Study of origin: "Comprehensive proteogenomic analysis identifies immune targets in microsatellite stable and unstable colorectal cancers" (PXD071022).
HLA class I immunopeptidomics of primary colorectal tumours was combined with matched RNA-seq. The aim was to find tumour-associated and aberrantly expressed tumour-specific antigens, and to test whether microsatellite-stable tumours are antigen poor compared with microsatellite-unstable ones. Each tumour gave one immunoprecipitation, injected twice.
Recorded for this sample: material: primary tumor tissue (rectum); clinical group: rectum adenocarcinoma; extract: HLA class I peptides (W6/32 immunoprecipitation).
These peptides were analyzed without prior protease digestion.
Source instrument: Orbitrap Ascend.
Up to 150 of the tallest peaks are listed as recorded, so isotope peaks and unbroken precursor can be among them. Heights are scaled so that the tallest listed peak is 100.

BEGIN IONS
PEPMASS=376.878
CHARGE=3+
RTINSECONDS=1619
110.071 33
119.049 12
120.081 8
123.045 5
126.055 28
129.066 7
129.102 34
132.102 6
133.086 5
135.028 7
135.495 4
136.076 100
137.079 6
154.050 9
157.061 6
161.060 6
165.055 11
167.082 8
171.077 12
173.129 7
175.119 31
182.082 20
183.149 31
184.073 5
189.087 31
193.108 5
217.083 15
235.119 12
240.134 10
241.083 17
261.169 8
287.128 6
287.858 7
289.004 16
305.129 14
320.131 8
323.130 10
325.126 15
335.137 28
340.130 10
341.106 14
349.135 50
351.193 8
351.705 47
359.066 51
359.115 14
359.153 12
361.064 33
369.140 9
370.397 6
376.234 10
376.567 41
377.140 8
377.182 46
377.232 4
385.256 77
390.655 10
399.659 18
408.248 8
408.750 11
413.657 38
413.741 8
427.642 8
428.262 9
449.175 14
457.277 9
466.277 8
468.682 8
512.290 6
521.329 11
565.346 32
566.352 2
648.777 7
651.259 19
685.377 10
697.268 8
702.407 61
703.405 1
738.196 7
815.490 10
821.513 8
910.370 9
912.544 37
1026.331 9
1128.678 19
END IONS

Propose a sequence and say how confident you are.
SEPIHVRKY - 99%

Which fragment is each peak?
- 110.07: imm H
- 136.08: imm Y
- 137.08: imm Y isotope
- 182.08: y_1
- 189.09: a_2
- 217.08: b_2
- 351.71: y_5²⁺
- 408.25: y_6²⁺
- 466.28: y_3
- 512.29: y_8-H2O²⁺
- 521.33: int HVRK
- 565.35: y_4
- 566.35: y_4 isotope
- 685.38: y_5-NH3
- 702.41: y_5
- 703.41: y_5 isotope
- 815.49: y_6
- 912.54: y_7

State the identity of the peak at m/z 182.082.
It is y_1 at m/z 182.082: the last residue (Y), charge 1+.

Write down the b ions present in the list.
b2.

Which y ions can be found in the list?
y1, y3, y4, y5, y6 and y7.